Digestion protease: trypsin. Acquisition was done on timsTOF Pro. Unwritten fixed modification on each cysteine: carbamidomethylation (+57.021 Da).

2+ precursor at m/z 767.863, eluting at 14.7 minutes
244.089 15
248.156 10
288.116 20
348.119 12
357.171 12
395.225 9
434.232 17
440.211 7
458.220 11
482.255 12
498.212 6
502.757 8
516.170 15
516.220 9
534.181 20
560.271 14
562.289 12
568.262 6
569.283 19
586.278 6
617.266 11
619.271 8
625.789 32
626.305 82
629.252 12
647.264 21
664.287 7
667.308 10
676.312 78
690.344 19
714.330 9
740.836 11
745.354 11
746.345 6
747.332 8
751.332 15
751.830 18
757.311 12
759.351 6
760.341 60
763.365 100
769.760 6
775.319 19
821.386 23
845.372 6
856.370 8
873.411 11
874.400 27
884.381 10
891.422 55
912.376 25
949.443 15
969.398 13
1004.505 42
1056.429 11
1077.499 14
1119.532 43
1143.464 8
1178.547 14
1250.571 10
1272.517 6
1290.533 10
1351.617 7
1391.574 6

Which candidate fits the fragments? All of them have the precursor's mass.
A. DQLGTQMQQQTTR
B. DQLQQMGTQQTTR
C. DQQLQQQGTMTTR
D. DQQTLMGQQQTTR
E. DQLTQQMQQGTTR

Chosen: E (DQLTQQMQQGTTR). Match counts for b and y ions: 3 for A, 3 for B, 1 for C, 3 for D and 13 for E.

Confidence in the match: near certain
Peak identities:
244.089: b(2)
357.171: b(3)
434.232: y(4)
440.211: b(4)-H2O
458.220: b(4)
562.289: y(5)
568.262: b(5)-H2O
586.278: b(5)
690.344: y(6)
714.330: b(6)
759.351: precursor-NH3++
821.386: y(7)
845.372: b(7)
949.443: y(8)
1077.499: y(9)
1178.547: y(10)